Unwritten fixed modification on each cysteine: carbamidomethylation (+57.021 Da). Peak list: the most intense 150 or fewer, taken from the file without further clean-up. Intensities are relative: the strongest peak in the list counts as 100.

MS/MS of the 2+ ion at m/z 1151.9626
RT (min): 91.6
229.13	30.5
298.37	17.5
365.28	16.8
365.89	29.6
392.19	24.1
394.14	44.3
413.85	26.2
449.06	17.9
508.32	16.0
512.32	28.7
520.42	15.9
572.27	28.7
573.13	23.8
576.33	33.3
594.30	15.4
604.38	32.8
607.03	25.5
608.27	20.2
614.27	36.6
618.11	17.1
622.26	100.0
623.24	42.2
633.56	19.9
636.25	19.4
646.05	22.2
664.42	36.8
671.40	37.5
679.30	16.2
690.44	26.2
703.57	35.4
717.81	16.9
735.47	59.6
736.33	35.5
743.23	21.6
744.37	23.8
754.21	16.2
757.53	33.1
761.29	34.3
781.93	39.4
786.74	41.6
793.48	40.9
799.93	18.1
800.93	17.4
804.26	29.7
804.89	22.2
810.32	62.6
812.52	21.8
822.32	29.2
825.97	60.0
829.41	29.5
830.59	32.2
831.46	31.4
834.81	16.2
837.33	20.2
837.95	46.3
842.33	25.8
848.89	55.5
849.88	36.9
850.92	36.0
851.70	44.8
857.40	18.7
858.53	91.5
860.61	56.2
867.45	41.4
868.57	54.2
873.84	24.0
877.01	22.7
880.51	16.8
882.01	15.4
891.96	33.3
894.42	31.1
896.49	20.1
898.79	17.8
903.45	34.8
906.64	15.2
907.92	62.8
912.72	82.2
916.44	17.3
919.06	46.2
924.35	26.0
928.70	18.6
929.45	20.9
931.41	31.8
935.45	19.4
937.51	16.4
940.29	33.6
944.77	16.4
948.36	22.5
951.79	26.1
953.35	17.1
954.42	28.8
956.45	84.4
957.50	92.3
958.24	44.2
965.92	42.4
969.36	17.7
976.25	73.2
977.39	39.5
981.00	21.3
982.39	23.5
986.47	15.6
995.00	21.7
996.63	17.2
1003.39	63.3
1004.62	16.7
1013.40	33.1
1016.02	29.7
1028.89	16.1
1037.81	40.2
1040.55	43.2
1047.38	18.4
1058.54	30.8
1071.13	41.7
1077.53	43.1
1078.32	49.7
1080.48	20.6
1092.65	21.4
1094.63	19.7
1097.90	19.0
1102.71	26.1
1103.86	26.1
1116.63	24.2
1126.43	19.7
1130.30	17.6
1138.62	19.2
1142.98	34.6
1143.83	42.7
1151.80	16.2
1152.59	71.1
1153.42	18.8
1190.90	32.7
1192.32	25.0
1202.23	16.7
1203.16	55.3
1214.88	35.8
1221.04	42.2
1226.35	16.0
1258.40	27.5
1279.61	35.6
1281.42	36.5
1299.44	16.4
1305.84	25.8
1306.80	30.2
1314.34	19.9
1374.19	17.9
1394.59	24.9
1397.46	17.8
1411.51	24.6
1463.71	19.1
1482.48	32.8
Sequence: VEYDDISSDSDTFSDDM(ox)AFK
Conf.: 99%
Modified residues: oxidation on M17
Molecular formula: C97H139N21O42S
Calculated monoisotopic mass: 2301.9107 Da
Error: -0.0 ppm
Explained intensity: 17%
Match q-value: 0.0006
Organism: Homo sapiens
Interpreted peaks: 622.26: b5, 956.45: y17++, 976.25: y8, 735.47: b6, 1077.53: y9, 623.24: b5 isotope, 977.39: y8 isotope, 1279.61: y11, 736.33: b6 isotope, 1142.98: p-H2O++, 229.13: b2, 804.26: b7-H2O, 829.41: y7, 822.32: b7, 512.32: y4, 1102.71: y19++, 1394.59: y12, 392.19: b3, 365.28: y3, 1226.35: b11, 594.30: a5

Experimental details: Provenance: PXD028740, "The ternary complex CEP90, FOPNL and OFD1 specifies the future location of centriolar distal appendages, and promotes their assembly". The sample was sourced from Homo sapiens. Conditions of this sample: strain: HEK293 Flp-In T-REx; material: centrosome-nucleus complexes; extract: streptavidin pull-down (BioID). Proteins were digested with trypsin. The measurements used Orbitrap Fusion as the mass spectrometer and CID for fragmentation. MS2 resolution: low (0.5 m/z tolerance).